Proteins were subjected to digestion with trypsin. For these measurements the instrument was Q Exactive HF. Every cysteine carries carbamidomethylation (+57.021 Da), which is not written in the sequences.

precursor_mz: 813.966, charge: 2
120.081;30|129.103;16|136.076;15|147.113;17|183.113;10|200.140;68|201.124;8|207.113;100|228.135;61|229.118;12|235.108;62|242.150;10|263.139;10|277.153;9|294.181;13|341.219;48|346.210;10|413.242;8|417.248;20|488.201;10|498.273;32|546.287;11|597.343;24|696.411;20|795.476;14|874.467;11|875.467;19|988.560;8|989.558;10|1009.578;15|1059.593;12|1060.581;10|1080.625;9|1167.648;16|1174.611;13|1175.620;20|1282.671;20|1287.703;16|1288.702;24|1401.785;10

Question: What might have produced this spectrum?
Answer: NLLLDALSQLEAAQK [secure]

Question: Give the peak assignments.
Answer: 129.103 -> y1-H2O, 147.113 -> y1, 200.140 -> a2, 228.135 -> b2, 341.219 -> b3, 346.210 -> y3, 413.242 -> int. LLDA, 417.248 -> y4, 546.287 -> y5, 874.467 -> y8

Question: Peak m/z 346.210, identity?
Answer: The peak at m/z 346.210 is assigned to y3, which represents the last 3 residues (AQK), charge 1+.

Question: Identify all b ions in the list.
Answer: b2 and b3.